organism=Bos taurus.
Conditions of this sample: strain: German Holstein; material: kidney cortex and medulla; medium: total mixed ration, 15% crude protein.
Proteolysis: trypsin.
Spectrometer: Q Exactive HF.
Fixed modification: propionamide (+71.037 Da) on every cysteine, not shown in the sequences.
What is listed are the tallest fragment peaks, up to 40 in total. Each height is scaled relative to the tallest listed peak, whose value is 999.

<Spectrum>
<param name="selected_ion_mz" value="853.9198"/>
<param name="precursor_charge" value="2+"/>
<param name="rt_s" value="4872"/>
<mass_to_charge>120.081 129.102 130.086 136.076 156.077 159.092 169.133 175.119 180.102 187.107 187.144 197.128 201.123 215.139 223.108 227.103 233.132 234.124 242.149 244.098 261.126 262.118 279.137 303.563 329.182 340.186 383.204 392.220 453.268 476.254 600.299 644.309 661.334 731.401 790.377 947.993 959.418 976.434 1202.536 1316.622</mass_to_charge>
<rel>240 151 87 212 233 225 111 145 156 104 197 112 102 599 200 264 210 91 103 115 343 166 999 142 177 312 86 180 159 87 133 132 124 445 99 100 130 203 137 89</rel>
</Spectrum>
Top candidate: TLNFNAEGEPELLM[+15.9949]L 0.99
Molecular formula: C75H119N17O26S | Calculated monoisotopic mass: 1705.8233 Da | Mass error: +1.0 ppm | Explained intensity: 66% | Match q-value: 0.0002 | Protein's organism: Bos taurus | Observed mass: 1705.825 Da | Cleavage: one end was not made by the enzyme | Order not shown by the fragments: T1-L2, N5-A6, G8-E9, P10-E11, M14-L15
Marked peaks: 279.137 (y2+); 392.220 (y3+); 731.401 (y6+); 215.139 (b2+); 329.182 (b3+); 476.254 (b4+); 661.334 (b6+); 790.377 (b7+); 976.434 (b9+); 1202.536 (b11+); 261.126 (y2-H2O+); 197.128 (b2-H2O+); 644.309 (b6-NH3+); 959.418 (b9-NH3+); 187.144 (a2+); 227.103 (int. EP); 234.124 (int. NF-CO); 262.118 (int. NF); 340.186 (int. PEL); 453.268 (int. PELL); 120.081 (Imm-F)